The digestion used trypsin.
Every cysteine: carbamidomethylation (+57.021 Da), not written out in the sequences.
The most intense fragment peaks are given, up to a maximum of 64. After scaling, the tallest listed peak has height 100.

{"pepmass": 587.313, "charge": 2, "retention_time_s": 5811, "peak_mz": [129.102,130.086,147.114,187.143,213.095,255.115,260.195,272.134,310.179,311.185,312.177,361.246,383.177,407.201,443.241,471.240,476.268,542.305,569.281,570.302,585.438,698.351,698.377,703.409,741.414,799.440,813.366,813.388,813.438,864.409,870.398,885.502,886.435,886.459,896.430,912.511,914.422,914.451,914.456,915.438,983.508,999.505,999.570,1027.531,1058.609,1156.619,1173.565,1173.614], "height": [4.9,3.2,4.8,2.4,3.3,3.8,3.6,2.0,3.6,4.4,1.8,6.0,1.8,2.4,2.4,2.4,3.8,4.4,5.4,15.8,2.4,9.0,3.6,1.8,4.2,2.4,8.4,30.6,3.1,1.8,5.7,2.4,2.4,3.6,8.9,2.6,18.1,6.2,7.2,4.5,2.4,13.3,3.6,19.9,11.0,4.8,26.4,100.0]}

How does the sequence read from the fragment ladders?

In neutral form, the 2+ precursor at m/z 587.313 has a mass of 1172.611 Da.

From the C-terminus, the y series, with water plus one proton (19.018) as its origin:
y1 147.114: +128.096 = K
y2 260.195: +113.081 = L/I
y3 361.246: +101.051 = T
y4 476.268: +115.022 = D
y6 703.409: +227.141 = maybe A + R, or L/I + N, or Q + V; order not shown
y ion 1058.609: +355.200 = an open gap
Last y ion to MH+: 115.01 = D

b fragments, read from the N-terminus, starting with one proton (1.007):
b2 272.134: +271.127 = maybe D + R; order not shown
b4 471.240: +199.106 = maybe A + Q; order not shown
b5 570.302: +99.062 = V
b6 698.351: +128.049 = Q
b7 813.388: +115.037 = D
b8 914.422: +101.034 = T
Mass difference, last b ion to MH+ minus H2O: 241.19 = maybe K + L/I; order not shown

Given the precursor mass, the b ion at 272.134 and the y ion at 1058.609 break bonds that are 156.12 apart: R

From these steps alone: DR[gap 199.106]VQDTLK. Read L as L or I.

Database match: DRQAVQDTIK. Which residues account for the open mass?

Gap 199.106 -> QA (199.096)
Whole peptide: calculated 1172.615 Da, measured 1172.611.

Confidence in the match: confident, 99%
Fragment annotation: b7 at 813.39 | b9 at 1027.53 | b8 at 914.42 | b5 at 570.30 | y9 at 1058.61 | b6 at 698.35 | b8-18 at 896.43 | y3 at 361.25 | y1-18 at 129.10 | y1 at 147.11 | a5 at 542.31 | y4 at 476.27 | y2 at 260.20 | y1-17 at 130.09 | b4 at 471.24 | b7^2 at 407.20 | y8-17^2 at 443.24 | b2 at 272.13 | y6 at 703.41